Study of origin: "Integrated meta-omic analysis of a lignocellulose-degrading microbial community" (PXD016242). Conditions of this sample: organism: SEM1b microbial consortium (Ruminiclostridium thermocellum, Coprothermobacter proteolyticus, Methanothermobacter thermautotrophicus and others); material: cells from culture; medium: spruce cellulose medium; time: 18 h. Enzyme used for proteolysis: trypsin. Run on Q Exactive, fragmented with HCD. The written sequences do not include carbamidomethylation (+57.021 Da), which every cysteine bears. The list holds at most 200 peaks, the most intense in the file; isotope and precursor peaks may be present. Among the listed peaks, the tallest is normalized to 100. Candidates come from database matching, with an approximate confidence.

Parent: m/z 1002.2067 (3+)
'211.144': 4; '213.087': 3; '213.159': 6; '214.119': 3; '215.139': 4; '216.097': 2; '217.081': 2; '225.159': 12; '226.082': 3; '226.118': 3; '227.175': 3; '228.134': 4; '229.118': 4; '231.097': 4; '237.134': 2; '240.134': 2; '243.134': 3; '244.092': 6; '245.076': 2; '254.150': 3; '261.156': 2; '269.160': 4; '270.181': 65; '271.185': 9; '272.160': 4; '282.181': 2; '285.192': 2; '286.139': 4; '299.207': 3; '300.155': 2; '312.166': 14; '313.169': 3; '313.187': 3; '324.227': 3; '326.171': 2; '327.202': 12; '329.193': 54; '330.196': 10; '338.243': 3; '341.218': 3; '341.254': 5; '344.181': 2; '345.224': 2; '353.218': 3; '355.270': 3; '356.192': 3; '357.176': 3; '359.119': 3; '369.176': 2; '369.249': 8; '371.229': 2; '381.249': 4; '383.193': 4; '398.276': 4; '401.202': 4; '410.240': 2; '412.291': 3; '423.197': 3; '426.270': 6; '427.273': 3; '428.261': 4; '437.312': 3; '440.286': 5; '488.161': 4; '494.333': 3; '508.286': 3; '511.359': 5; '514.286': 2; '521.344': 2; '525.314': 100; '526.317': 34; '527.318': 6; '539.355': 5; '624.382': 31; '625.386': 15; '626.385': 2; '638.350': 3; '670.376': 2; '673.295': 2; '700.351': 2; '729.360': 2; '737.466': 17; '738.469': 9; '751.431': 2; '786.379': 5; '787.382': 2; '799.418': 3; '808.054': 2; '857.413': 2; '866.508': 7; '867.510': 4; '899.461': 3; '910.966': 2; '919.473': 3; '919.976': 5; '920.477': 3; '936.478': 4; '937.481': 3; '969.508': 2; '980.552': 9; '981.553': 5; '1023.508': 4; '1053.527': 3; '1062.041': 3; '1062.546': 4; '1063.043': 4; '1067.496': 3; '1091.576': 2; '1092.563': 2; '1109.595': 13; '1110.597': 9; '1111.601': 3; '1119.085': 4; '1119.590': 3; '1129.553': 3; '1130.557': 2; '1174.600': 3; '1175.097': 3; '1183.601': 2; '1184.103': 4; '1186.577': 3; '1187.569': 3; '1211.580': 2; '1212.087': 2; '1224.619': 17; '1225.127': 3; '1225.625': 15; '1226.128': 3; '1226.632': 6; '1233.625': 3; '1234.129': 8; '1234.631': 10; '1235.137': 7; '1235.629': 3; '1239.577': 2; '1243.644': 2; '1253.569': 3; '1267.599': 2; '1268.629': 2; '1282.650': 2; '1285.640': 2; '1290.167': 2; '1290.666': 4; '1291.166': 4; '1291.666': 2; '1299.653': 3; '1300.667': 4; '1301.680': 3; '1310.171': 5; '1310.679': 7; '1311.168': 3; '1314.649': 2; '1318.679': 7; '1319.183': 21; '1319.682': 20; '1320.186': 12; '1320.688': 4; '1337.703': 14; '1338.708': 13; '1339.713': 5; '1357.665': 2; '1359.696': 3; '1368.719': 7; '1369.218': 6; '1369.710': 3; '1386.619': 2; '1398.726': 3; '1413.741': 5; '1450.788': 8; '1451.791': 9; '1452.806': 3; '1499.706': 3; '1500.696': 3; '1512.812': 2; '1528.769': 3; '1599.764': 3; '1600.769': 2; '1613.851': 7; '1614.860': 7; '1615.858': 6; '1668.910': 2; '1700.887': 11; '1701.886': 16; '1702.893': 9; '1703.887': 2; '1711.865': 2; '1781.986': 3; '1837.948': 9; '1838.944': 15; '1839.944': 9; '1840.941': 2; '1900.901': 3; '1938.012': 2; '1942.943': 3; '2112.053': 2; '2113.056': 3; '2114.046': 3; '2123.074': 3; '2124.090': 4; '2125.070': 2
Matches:
1) GVLVGLTEIGEVHSYIIDENEIVPVPGR [near certain]
Molecular formula: C135H218N34O43; Theoretical neutral mass: 3003.5917 Da; Share of listed intensity explained: 73%; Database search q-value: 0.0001; Order not shown by the fragments: G1-L3, T7-I9, G10-V12, P26-R28
Peak annotations:
- int(TE-H2O), 213.087
- int(VL), 213.159
- int(LT), 215.139
- int(EN-CO), 216.097
- int(DE-CO), 217.081
- int(EN-H2O), 226.082
- int(II), 227.175
- int(EV), 229.118
- int(TE), 231.097
- int(VH), 237.134
- int(EI), 243.134
- int(EN), 244.092
- int(DE), 245.076
- int(VPG), 254.150
- b3, 270.181
- b3 13C, 271.185
- int(GLT), 272.160
- int(GEV), 286.139
- int(EIG), 300.155
- y3-NH3, 312.166
- y3-NH3 13C, 313.169
- int(LTE-H2O), 326.171
- y3, 329.193
- y3 13C, 330.196
- a4, 341.254
- int(LTE), 344.181
- int(NEI), 357.176
- int(DEN), 359.119
- b4, 369.249
- int(VGLT), 371.229
- a5, 398.276
- int(GLTE), 401.202
- int(GEVH), 423.197
- b5, 426.270
- b5 13C, 427.273
- y4, 428.261
- int(DENE), 488.161
- y5-NH3, 508.286
- a6, 511.359
- b6-H2O, 521.344
- y5, 525.314
- y5 13C, 526.317
- y5 13C2, 527.318
- b6, 539.355
- y6, 624.382
- y6 13C, 625.386
- y6 13C2, 626.385
- y7, 737.466
- y7 13C, 738.469
- b8-H2O, 751.431
- y8, 866.508
- y8 13C, 867.510
- y16-NH3^2, 910.966
- y16^2, 919.473
- y16^2 13C, 919.976
- y16^2 13C2, 920.477
- y9, 980.552
- y9 13C, 981.553
- y19-NH3^2, 1053.527
- y19^2, 1062.041
- y19^2 13C, 1062.546
- y19^2 13C2, 1063.043
- y10-H2O, 1091.576
- y10-NH3, 1092.563
- y10, 1109.595
- y10 13C, 1110.597
- y10 13C2, 1111.601
- y21-NH3^2, 1174.600
- y21-NH3^2 13C, 1175.097
- y11, 1224.619
- y11 13C, 1225.625
- y11 13C2, 1226.632
- y22^2, 1233.625
- y23^2, 1290.167
- y23^2 13C, 1290.666
- y23^2 13C2, 1291.166
- y23^2 13C3, 1291.666
- y24-NH3^2, 1310.171
- y24-NH3^2 13C, 1310.679
- y24^2, 1318.679
- y24^2 13C, 1319.183
- y24^2 13C2, 1319.682
- y24^2 13C3, 1320.186
- y12, 1337.703
- y12 13C, 1338.708
- y12 13C2, 1339.713
- y25-NH3^2, 1359.696
- y13, 1450.788
- y13 13C, 1451.791
- y13 13C2, 1452.806
- y14, 1613.851
- y14 13C, 1614.860
- y14 13C2, 1615.858
- y15, 1700.887
- y15 13C, 1701.886
- y15 13C2, 1702.893
- y15 13C3, 1703.887
- y16, 1837.948
- y16 13C, 1838.944
- y16 13C2, 1839.944
- y16 13C3, 1840.941
- y19, 2123.074
- y19 13C, 2124.090